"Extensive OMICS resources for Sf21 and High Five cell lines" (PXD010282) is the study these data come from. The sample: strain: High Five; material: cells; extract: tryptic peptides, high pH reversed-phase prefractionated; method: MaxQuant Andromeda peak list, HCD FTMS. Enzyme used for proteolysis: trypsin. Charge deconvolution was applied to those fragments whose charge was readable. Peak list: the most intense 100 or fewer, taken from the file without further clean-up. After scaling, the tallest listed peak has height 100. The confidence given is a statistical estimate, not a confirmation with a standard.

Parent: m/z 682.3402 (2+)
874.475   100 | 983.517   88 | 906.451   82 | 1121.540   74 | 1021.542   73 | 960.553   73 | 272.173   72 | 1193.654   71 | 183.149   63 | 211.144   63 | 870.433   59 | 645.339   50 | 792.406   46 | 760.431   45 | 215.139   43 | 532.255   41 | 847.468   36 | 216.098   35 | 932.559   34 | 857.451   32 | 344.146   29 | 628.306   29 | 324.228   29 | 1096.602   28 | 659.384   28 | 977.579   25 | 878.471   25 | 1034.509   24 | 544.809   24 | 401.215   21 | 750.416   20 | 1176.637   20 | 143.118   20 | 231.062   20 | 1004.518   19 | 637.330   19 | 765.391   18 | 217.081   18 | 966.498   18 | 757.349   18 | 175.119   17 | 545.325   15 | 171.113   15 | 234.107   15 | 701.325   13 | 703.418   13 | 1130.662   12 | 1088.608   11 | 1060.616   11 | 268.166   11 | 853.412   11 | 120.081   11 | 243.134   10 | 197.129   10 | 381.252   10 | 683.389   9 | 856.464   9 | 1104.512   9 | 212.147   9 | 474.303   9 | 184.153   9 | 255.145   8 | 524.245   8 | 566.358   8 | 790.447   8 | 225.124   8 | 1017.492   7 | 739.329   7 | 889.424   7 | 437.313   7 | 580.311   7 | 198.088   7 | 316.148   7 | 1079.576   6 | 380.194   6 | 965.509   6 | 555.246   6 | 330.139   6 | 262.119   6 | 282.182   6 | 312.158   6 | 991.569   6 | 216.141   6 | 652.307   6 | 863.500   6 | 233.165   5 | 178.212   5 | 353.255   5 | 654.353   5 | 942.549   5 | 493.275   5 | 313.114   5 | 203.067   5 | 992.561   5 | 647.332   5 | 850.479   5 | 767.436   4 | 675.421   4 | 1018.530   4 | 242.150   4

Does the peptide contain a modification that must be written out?
No.

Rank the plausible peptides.
ELSQNFLMEPR - 0.99

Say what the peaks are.
120.08,Imm-F
175.12,y1
215.14,a2
216.14,a2 iso1
225.12,b2-18
243.13,b2
255.15,y2-17
272.17,y2
312.16,b3-18
330.14,internal-SQN
401.22,y3
532.26,y4
555.25,b5-17
628.31,y5-17
645.34,y5
701.33,b6-18
792.41,y6
889.42,y7-17
906.45,y7
1017.49,y8-17
1034.51,y8
1104.51,y9-17
1121.54,y9